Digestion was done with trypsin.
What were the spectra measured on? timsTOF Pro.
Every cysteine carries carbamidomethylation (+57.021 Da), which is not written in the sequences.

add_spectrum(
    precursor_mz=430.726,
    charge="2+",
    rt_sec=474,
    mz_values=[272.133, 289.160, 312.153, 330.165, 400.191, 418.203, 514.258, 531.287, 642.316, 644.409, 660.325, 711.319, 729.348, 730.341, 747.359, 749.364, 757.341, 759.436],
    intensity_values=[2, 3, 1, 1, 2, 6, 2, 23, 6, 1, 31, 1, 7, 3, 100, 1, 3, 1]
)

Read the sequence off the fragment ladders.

The neutral mass calculated from the precursor m/z 430.726 and charge 2+ is 859.437 Da.

y-ion series, C-terminus onward, starting at 19.018 (water plus a proton):
y2 289.160: +270.142 = possibly N + R
y3 418.203: +129.043 = E
y4 531.287: +113.084 = L/I
y5 660.325: +129.038 = E
y6 747.359: +87.034 = S
Taking the last y ion from MH+ leaves 113.09 = L/I

Putting the steps together: LSELE[gap 270.142]. This is not a full sequence. Read L as L or I.

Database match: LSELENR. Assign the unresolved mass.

270.142: NR, 270.144 by calculation
Calculated mass 859.440 Da; observed 859.437 Da.

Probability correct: 0.99
Interpreted peaks:
272.133,y2-17
289.160,y2
312.153,b3-18
330.165,b3
400.191,y3-18
418.203,y3
514.258,y4-17
531.287,y4
642.316,y5-18
660.325,y5
729.348,y6-18
730.341,y6-17
747.359,y6